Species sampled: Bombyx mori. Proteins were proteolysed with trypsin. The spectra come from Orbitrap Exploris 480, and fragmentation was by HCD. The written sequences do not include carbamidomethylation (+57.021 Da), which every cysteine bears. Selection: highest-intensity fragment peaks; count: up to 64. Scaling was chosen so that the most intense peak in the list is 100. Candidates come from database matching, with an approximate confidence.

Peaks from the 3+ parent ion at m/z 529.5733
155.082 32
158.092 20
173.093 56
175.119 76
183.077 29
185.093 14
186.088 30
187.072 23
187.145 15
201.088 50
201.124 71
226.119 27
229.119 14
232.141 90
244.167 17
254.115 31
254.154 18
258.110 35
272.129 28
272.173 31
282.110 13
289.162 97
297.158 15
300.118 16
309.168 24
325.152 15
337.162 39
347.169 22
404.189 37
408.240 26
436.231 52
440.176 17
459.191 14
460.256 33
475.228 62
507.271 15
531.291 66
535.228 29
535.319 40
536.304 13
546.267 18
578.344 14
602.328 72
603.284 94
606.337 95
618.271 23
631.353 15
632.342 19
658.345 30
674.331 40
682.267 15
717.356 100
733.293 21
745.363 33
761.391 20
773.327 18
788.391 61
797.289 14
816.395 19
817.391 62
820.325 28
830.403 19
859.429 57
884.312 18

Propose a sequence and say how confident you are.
{"AGAHVVAPSDM[Oxidation]MDNR": "90%", "AGAHVVAPSDMM[Oxidation]DNR": "10%"}

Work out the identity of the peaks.
y1 +R (175.119) | y2 +N (289.162) | y3 +D (404.189) | y4 +M (535.228) | y5 +M[Oxidation] (682.267) | y6 +D (797.289) | b4 (337.162) | b5 +V (436.231) | b7 +VA (606.337) | y1-NH3 (158.092) | y5-CH4SO (618.271) | y6-CH4SO (733.293) | y7-CH4SO (820.325) | a4 (309.168) | a7 (578.344) | int(PSD-H2O) (282.110) | int(PSD) (300.118)

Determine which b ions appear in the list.
b4, b5 and b7.

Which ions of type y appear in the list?
y1, y2, y3, y4, y5 and y6.

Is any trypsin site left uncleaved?
No missed cleavages.